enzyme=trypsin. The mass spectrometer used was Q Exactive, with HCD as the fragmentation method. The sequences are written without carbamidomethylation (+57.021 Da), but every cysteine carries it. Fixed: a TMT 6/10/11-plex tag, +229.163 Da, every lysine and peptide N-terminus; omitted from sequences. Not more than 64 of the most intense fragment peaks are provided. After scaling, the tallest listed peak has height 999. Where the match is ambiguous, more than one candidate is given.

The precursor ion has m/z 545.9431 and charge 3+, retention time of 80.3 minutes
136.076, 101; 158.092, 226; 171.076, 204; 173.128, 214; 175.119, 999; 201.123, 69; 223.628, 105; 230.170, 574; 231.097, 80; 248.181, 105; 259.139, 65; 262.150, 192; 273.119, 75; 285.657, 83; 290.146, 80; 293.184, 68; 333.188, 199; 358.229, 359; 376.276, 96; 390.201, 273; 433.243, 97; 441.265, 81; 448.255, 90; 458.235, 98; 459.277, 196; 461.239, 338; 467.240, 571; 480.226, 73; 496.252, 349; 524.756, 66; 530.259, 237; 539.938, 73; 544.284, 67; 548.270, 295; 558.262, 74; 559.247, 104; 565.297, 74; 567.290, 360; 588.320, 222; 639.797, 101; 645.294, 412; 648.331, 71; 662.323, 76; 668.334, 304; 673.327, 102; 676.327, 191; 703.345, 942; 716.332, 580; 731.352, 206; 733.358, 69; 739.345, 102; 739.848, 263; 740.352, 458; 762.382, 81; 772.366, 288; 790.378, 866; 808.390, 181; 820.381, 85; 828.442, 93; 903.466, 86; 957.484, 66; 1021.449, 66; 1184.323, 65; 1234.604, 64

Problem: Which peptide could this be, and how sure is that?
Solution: {"QTEDSLASERDR": "99%"}

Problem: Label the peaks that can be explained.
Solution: y1-NH3 = 158.092 | internal SL-CO = 173.128 | y1 = 175.119 | internal SL = 201.123 | y3++ = 223.628 | whole tag = 230.170 | internal TE = 231.097 | y2-NH3 = 273.119 | y2 = 290.146 | b1 = 358.229 | b2-H2O = 441.265 | y8-H2O++ = 458.235 | b2 = 459.277 | y8++ = 467.240 | y9++ = 524.756 | precursor-H2O+++ = 539.938 | y4-NH3 = 558.262 | b3 = 588.320 | y11++ = 639.797 | y5-NH3 = 645.294 | y5 = 662.323 | b4 = 703.345 | y6-NH3 = 716.332 | b11++ = 731.352 | y6 = 733.358 | a5 = 762.382 | b5-H2O = 772.366 | b5 = 790.378 | b6 = 903.466
Likely also present: CASQSGM[+15.9949]TAYGTR, charge 3, m/z 545.59; its peaks: y3 = 333.188 | b2 = 461.239 | y4 = 496.252 | b3 = 548.270 | y5 = 567.290 | y6 = 668.334 | b4 = 676.327 | b6 = 820.381